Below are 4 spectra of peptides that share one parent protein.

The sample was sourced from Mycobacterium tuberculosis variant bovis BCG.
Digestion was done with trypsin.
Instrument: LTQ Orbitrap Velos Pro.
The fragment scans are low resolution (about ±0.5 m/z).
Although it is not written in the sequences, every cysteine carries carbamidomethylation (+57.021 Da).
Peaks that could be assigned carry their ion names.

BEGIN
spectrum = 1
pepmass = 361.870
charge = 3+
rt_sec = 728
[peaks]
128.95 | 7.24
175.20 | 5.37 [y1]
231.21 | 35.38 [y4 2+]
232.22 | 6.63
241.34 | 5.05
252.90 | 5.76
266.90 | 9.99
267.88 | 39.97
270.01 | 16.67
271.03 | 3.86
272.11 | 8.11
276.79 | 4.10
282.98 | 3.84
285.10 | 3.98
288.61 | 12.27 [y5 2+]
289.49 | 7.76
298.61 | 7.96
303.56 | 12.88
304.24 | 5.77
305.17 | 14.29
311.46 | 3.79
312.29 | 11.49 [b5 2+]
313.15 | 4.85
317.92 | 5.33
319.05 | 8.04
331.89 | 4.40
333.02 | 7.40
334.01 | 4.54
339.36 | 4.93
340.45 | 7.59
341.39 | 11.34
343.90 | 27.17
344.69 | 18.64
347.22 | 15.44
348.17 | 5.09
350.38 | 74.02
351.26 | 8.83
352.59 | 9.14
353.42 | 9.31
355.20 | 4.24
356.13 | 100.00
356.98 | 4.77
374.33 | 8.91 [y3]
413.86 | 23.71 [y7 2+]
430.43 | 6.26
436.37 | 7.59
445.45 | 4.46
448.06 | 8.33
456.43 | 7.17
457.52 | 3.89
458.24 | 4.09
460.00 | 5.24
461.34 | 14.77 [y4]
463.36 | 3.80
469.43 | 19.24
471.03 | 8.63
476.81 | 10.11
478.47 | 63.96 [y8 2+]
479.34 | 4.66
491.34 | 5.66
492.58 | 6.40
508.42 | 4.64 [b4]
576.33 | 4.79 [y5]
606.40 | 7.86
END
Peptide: KEIHDSAKR
ID confidence: 0.99
Alternatives: -

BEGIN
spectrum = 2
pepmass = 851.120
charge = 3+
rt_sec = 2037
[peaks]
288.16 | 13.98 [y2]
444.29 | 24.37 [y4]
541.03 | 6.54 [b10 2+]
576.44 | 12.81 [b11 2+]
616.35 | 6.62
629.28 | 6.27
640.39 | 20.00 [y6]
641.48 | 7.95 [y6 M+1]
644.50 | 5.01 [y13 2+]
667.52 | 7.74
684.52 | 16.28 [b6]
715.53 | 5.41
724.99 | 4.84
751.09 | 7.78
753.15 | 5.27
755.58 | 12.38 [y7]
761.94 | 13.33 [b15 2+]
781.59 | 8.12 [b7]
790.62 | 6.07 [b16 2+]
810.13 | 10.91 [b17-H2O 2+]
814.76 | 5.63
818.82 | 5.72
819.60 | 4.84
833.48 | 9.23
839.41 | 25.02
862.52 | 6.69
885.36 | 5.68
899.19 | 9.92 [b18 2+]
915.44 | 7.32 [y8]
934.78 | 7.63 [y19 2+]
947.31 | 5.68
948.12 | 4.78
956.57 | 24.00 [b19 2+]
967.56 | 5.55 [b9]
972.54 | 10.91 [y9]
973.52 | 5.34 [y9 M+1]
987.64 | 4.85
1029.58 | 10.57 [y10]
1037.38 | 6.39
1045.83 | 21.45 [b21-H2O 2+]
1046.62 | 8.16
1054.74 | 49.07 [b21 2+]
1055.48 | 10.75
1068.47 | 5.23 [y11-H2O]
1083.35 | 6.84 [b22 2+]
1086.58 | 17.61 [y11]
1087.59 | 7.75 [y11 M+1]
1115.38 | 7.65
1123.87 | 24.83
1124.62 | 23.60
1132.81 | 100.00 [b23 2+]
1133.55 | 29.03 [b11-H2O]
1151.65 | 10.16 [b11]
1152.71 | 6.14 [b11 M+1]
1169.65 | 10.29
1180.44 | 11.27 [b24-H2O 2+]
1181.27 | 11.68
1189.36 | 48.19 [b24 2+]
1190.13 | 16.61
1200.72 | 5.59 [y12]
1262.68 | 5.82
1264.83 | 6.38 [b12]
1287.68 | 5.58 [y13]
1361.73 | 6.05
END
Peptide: RVEVSLPADLALSNGGGCDPVGVIR
ID confidence: 0.99
Alternatives: -

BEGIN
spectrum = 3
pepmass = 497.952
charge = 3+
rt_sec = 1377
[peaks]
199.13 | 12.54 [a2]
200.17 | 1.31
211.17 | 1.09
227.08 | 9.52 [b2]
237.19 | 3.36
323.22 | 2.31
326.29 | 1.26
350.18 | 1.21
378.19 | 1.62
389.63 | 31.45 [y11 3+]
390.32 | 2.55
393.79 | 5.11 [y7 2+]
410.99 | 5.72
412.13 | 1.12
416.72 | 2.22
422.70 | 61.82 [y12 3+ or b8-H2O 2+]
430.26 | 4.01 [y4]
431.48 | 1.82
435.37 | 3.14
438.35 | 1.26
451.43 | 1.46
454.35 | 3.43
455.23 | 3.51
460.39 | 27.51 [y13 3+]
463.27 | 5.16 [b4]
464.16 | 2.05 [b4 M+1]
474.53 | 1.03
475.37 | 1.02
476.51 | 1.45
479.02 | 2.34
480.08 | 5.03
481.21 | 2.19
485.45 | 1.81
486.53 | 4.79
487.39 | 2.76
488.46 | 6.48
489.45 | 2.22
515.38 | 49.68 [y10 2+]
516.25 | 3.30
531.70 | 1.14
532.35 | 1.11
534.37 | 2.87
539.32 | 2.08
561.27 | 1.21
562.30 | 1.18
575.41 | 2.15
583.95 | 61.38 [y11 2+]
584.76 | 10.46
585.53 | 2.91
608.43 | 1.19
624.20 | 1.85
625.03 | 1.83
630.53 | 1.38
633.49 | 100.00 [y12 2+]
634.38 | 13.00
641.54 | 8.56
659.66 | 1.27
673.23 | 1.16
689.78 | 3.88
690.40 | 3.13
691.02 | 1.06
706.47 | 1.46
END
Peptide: LIVHGADRAEALAR
ID confidence: 0.99
Alternatives: -

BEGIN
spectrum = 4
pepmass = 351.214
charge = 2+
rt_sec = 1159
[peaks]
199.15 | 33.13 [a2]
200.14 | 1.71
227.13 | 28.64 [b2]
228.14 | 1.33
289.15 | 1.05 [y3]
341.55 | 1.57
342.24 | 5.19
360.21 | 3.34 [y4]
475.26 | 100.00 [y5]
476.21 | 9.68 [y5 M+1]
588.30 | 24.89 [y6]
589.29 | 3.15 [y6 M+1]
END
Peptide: ILDAAAK
ID confidence: 0.99
Alternatives: -

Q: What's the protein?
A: Biotin-dependent acyl-coenzyme A carboxylase alpha3 subunit (accA3, P96890).

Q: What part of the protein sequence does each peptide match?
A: ILDAAAK (76-82), KEIHDSAKR (263-271), LIVHGADRAEALAR (398-411), RVEVSLPADLALSNGGGCDPVGVIR (489-513).

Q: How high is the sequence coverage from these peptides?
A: Sequence coverage is 9% (55 of 600 residues).